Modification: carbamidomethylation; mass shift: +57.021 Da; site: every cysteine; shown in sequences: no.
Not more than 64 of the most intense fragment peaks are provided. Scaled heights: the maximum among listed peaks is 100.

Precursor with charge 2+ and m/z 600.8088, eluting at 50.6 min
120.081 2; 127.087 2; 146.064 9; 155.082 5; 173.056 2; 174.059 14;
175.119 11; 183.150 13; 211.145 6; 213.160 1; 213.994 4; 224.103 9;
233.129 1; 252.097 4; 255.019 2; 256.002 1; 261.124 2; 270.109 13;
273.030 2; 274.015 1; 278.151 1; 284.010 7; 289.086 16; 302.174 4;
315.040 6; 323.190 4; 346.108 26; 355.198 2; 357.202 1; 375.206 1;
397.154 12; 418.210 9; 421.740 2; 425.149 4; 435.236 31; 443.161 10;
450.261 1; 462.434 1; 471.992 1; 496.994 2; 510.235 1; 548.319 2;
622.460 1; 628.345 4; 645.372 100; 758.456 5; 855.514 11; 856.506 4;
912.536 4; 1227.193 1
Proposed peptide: [Acetyl]-MDGPLPLPYR
Probability correct: 0.99
Modified residues: acetylation on the N-terminus
Monoisotopic mass: 1199.6009 Da
Precursor mass error: +1.8 ppm
Matched intensity: 80%
Cleavages seen: 8 of 9
From protein: Sestrin-3 (SESN3, P58005)
Protein positions: 99-108
Precursor neutral mass: 1199.603 Da
Fragment assignments: y5 (645.372) | y3 (435.236) | b3 (346.108) | b2 (289.086) | b1 (174.059) | internal-PL-CO (183.150) | internal-DGP (270.109) | y7 (855.514) | y1 (175.119) | b4 (443.161) | a1 (146.064) | y3-NH3 (418.210) | internal-PL (211.145) | y6 (758.456) | internal-GP (155.082) | y8 (912.536) | y5-NH3 (628.345) | y5++ (323.190) | b4-H2O (425.149) | y4 (548.319) | internal-DG (173.056) | internal-PY (261.124) | internal-GP-CO (127.087) | internal-PY-CO (233.129)

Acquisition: Species of origin: Homo sapiens. Enzyme used for proteolysis: trypsin. The fragments were produced by HCD.